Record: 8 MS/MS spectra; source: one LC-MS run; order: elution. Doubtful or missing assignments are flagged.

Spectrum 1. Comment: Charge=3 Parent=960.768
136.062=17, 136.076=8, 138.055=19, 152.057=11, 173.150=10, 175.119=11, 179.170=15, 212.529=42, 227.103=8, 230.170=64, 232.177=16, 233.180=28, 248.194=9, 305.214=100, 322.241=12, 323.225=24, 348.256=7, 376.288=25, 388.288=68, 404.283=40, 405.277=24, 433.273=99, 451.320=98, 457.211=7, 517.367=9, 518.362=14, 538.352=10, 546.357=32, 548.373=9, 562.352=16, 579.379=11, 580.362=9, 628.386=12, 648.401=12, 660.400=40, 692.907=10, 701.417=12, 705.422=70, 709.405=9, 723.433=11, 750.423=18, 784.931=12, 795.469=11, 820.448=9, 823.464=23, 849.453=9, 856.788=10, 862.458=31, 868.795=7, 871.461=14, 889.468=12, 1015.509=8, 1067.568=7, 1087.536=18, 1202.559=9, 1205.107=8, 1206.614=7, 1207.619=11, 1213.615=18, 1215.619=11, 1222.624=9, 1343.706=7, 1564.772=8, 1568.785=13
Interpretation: [+304.2071]-QINYK[+304.2071]EDS[+79.9663]ES[+79.9663]DGS[+79.9663]QK[+304.2071] - 99%
Mods: a TMTpro tag on the N-terminus, a TMTpro tag on K5, phosphorylation on S8, phosphorylation on S10, phosphorylation on S13 and a TMTpro tag on K15 | Formula: C94[13C]21H188N23[15N]6O49P3
Ions assigned: whole tag = 305.21, b1 = 433.27, y1 = 451.32, y4-H3PO4 = 705.42, b3 = 660.40, b2 = 546.36, a1 = 405.28, b4 = 823.46, b7 2+ = 750.42, y2-NH3 = 562.35, a2 = 518.36, y3-H3PO4 = 648.40, b5 2+ = 628.39, b8-H3PO4 2+ = 784.93, y2 = 579.38, a4 = 795.47, b6 2+ = 692.91, y5-H3PO4 = 820.45, b9-H3PO4 2+ = 849.45, imm(Y) = 136.08

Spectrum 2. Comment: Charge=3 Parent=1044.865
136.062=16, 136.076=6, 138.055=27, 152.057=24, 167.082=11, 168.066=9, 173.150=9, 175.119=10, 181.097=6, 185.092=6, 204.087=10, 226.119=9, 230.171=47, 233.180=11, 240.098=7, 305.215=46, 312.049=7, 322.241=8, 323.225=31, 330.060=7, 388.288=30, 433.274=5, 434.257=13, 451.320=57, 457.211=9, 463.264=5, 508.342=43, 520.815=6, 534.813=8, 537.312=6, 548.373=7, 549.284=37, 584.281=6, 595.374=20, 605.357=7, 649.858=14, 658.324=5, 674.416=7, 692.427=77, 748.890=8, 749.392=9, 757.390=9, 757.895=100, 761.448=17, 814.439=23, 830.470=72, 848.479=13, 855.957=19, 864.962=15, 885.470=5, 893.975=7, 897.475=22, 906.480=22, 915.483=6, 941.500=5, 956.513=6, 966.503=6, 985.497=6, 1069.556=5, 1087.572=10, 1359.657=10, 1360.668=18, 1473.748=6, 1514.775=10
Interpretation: [+304.2071]-EDSK[+304.2071]TETDITTVEQSS[+79.9663]PSGK[+304.2071] at M+1 - 95%
Mods: a TMTpro tag on the N-terminus, a TMTpro tag on K4, phosphorylation on S16 and a TMTpro tag on K20 | Formula: C110[13C]21H219N26[15N]6O52P
Ions assigned: b8 2+ = 757.90, y4 = 692.43, y1 = 451.32, whole tag = 305.22, y2 = 508.34, b2 = 549.28, b9 2+ = 814.44, b11-H2O 2+ = 906.48, y3 = 595.37, b10-H2O 2+ = 855.96, y5-H3PO4 = 761.45, b10 2+ = 864.96, b6 2+ = 649.86, b1 = 434.26, y6-H3PO4 = 848.48, internal PS-H2O = 167.08, b8 = 1514.78, b8-H2O 2+ M+1 = 749.39, b4 2+ = 534.81, b8-H2O 2+ = 748.89, y4-H2O = 674.42, b11 2+ = 915.48, internal PS = 185.09, b12-NH3 2+ = 956.51

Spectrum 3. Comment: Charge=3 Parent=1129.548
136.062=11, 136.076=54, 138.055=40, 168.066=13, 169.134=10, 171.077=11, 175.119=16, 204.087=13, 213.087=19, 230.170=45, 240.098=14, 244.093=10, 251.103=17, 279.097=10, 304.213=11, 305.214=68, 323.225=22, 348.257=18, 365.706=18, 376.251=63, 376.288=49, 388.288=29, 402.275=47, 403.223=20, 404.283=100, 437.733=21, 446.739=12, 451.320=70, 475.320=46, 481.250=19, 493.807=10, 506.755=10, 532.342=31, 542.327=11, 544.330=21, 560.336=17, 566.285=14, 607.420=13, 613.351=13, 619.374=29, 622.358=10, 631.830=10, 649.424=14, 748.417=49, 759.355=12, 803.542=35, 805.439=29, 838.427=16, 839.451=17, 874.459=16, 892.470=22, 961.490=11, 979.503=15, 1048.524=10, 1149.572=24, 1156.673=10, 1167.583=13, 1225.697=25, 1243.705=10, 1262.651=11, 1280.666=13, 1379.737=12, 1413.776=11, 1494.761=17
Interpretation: [+304.2071]-VAGSEGSSSTLVDYTSTSS[+79.9663]TGGS[+79.9663]PVRK[+304.2071] at M+1 - 25%; or [+304.2071]-VAGSEGSSSTLVDYTSTS[+79.9663]STGGS[+79.9663]PVRK[+304.2071] at M+1 - 20%; or [+304.2071]-VAGSEGSSSTLVDY[+79.9663]TSTSSTGGS[+79.9663]PVRK[+304.2071] at M+1 - 15%; or [+304.2071]-VAGSEGSSSTLVDYTS[+79.9663]TSSTGGS[+79.9663]PVRK[+304.2071] at M+1 - 15%; or something unlisted - 25%
Positional isomers that this scan does not fully resolve.
Ions assigned (best match): b1 = 404.28, y1 = 451.32, whole tag = 305.21, imm(Y) = 136.08, a1 = 376.29, b5 = 748.42, y4 2+ = 402.28, b2 = 475.32, y4 = 803.54, b3 = 532.34, b6 = 805.44, b4 = 619.37, b10-H2O = 1149.57, b7 = 892.47, y8-H3PO4 2+ = 544.33, b13 = 1494.76, internal DY-CO = 251.10, b7-H2O = 874.46, b8 = 979.50, y2 = 607.42, b10 = 1167.58, b11 = 1280.67, b12 = 1379.74, b11-H2O = 1262.65, b8-H2O = 961.49, y2 2+ = 304.21, b9-H2O = 1048.52, internal DY = 279.10, y7-H3PO4 2+ = 493.81

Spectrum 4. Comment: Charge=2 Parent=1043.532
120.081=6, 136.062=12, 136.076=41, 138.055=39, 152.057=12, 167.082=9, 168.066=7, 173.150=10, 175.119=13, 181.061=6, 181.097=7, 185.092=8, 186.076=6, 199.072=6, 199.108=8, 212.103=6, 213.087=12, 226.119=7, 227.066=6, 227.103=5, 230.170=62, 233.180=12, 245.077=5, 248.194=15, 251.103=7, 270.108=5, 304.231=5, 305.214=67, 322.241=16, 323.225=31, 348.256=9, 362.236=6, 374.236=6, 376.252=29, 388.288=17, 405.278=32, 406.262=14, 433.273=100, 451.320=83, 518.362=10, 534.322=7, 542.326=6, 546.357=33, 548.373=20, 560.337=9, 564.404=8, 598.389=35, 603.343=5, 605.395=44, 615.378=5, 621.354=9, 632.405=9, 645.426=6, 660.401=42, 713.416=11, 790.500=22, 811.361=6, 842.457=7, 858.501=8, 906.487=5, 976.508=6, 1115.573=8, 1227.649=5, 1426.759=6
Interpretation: [+304.2071]-TSQLGDS[+79.9663]PFYPGK[+304.2071] at M+1 - 40%; or something unlisted - 60%
Ions assigned: y1 = 451.32, whole tag = 305.21, y3 = 605.40, imm(Y) = 136.08, b1 = 406.26, b3 = 621.35, imm(F) = 120.08, b3-H2O = 603.34, b6 = 906.49

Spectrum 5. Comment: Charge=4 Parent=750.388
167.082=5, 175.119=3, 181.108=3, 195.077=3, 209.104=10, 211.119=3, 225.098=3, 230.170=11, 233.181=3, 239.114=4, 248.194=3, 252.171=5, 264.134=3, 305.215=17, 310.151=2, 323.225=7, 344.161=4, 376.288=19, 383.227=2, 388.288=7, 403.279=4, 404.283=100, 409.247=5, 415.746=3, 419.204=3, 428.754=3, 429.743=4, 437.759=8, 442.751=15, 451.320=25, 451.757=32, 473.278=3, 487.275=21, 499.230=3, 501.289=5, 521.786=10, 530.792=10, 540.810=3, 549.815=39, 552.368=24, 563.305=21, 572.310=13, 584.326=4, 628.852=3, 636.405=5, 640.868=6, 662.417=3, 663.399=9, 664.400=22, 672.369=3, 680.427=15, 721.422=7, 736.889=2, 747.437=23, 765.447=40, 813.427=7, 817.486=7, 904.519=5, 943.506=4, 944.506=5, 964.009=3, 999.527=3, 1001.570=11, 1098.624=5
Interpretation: [+304.2071]-VPYTHASTLSEELS[+79.9663]PPSHQTK[+304.2071] at M+1 - 65%; or [+304.2071]-VPYTHAS[+79.9663]TLSEELSPPSHQTK[+304.2071] at M+1 - 15%; or [+304.2071]-VPYTHAST[+79.9663]LSEELSPPSHQTK[+304.2071] at M+1 - 15%
Positional isomers that this scan does not fully resolve.
Ions assigned (best match): b1 = 404.28, b4 = 765.45, y7 2+ = 549.82, b5 2+ = 451.76, y1 = 451.32, y2 = 552.37, b4-H2O = 747.44, b3 = 664.40, b6 2+ = 487.28, a1 = 376.29, whole tag = 305.22, b5-H2O 2+ = 442.75, y3 = 680.43, b8-H2O 2+ = 572.31, y6 = 1001.57, internal HA = 209.10, b7-H2O 2+ = 521.79, b7 2+ = 530.79, y3-NH3 = 663.40, y4 = 817.49, y12-H3PO4 2+ = 813.43, y9-H3PO4 2+ = 640.87, y7 = 1098.62, y4 2+ = 409.25, a3 = 636.41, y6 2+ = 501.29, y5 = 904.52, y8-H3PO4 2+ = 584.33, internal TH = 239.11, y15-H3PO4 2+ = 964.01, b10-H2O 2+ = 672.37, internal TH-CO = 211.12, y3-H2O = 662.42, internal SH = 225.10, internal HA-CO = 181.11, y7-H2O 2+ = 540.81, y16-H3PO4 2+ = 999.53, b9-H2O 2+ = 628.85, internal PYTH = 499.23, internal PPSH = 419.20, b11-H2O 2+ = 736.89, internal THA = 310.15

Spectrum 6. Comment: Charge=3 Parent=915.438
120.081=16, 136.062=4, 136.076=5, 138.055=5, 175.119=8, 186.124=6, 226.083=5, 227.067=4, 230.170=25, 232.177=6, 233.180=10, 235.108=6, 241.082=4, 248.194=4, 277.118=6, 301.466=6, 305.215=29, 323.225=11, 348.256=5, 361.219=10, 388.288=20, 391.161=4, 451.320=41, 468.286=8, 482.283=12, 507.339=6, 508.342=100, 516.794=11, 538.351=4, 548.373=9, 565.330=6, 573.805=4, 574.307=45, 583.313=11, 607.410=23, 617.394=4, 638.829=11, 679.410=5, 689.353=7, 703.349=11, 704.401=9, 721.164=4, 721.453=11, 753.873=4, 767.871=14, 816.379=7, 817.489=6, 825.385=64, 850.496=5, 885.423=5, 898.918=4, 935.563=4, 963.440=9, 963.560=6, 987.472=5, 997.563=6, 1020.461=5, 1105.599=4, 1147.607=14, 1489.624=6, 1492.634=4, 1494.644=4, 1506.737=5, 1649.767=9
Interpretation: no reliable match

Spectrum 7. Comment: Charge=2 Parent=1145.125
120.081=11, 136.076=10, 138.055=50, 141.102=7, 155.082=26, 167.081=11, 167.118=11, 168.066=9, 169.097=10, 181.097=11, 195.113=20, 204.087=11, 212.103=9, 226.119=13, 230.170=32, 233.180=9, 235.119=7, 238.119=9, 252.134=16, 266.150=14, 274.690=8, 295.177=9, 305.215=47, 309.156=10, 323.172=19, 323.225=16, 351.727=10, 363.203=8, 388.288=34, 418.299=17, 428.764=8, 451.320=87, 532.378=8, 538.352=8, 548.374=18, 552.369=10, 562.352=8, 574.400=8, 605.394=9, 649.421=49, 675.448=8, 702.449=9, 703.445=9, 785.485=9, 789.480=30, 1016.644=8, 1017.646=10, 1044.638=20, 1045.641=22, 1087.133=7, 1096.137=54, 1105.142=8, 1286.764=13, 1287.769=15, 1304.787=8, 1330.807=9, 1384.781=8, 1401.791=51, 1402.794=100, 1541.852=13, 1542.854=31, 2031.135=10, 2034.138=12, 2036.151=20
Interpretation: [+304.2071]-LREVIEIEDAS[+79.9663]PTK[+304.2071] at M+1 - 98%
Mods: a TMTpro tag on the N-terminus, phosphorylation on S11 and a TMTpro tag on K14 | Formula: C85[13C]14H169N20[15N]4O34P
Ions assigned: b9 M+1 = 1402.79, y1 = 451.32, b9 = 1401.79, y3 = 649.42, whole tag = 305.22, b11-H3PO4 M+1 = 1542.85, y5-H3PO4 = 789.48, b6 M+1 = 1045.64, b6 = 1044.64, b1 = 418.30, b8 M+1 = 1287.77, b8 = 1286.76, b11-H3PO4 = 1541.85, a6 M+1 = 1017.65, y2 = 552.37, b3 = 703.45, b4-NH3 = 785.49, b2 = 574.40, a6 = 1016.64, a3 = 675.45

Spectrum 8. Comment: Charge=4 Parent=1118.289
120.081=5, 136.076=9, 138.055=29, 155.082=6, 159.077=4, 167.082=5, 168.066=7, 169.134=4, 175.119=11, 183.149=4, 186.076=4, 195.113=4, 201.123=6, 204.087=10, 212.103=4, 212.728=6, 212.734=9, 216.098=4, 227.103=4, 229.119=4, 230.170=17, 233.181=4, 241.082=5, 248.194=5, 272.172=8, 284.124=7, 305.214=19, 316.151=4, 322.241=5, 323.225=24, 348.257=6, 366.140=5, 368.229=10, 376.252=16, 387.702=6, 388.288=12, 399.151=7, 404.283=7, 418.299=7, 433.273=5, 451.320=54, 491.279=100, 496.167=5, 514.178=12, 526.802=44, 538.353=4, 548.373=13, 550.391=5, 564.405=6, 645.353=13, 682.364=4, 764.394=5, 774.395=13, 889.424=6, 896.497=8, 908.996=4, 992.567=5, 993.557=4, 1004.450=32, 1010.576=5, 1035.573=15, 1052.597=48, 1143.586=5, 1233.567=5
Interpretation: [+304.2071]-ADPGEDDLGGTVDIVES[+79.9663]EPENEHGVELLDPNNSIRVPR at M+2 - 30%; or [+304.2071]-ADPGEDDLGGT[+79.9663]VDIVESEPENEHGVELLDPNNSIRVPR at M+2 - 25%; or something unlisted - 45%
Positional isomers that this scan does not fully resolve.
Ions assigned (best match): b2 = 491.28, y9 = 1052.60, y9 2+ = 526.80, b7 = 1004.45, whole tag = 305.21, b1 = 376.25, y9-NH3 = 1035.57, b4 = 645.35, b5 = 774.40, internal PGEDD = 514.18, y1 = 175.12, y2 = 272.17, internal PGE = 284.12, internal DPGE = 399.15, internal TV = 201.12, a1 = 348.26, internal PG = 155.08, b6 = 889.42, internal EP = 227.10, internal PN = 212.10, internal PNNSIR = 682.36, internal TVD = 316.15, internal GGT = 216.10, internal DL = 229.12, internal GT = 159.08

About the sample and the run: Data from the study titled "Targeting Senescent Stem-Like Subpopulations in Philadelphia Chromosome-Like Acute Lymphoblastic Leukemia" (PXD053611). The sample under study is from Mus musculus. Conditions of this sample: run type: fraction series; material: leukemia cells from xenograft; health: CRLF2-rearranged Ph-like B-cell acute lymphoblastic leukemia; treatment: ruxolitinib in vivo; extract: TiO2 phosphopeptide enrichment; mixed channels: ruxolitinib 0, 3, 7, 28, 56 days in two xenograft models; fraction: 16. Enzyme: trypsin. Acquisition: HCD on Q Exactive HF.